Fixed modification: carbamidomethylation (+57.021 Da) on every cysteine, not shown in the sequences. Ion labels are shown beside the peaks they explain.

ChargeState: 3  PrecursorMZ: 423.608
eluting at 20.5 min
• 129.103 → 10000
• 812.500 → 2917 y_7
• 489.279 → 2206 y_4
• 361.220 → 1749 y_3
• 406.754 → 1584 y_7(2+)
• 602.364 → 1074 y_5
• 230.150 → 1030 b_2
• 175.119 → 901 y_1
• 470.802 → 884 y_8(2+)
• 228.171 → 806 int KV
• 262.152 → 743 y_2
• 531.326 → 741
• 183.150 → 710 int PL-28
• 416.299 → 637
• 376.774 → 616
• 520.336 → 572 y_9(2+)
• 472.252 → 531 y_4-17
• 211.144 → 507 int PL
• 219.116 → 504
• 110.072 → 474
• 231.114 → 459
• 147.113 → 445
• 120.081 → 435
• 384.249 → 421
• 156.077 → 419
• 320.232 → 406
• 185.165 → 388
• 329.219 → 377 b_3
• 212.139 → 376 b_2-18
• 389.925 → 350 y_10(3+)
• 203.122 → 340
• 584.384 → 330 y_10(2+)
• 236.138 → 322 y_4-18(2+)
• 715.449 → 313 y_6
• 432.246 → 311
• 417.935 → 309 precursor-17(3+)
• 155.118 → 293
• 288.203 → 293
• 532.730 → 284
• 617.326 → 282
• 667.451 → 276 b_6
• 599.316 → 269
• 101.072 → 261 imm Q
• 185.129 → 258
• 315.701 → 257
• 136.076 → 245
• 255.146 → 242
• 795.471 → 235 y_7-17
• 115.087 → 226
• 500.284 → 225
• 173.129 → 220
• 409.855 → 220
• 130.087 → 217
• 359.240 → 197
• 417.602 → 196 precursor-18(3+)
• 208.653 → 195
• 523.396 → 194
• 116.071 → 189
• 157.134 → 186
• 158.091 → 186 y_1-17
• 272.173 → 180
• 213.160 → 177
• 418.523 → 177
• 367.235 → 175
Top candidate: TKVKPLLQVSR
Confidence: confident
Modifications: none
Chemical formula: C57H105N17O15
Calculated mass: 1267.7976 Da
Explained intensity: 48%
Organism: Homo sapiens
Measured neutral mass: 1267.802 Da
Order not shown by the fragments: none

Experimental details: Species: Homo sapiens. Sample details: strain: HUVEC; material: endothelial cell lysate immunoprecipitate; treatment: VEGF; time: 60 min; method: nanoLC-MS/MS Q Exactive, label-free DDA. Tandem mass spectra were obtained by HCD.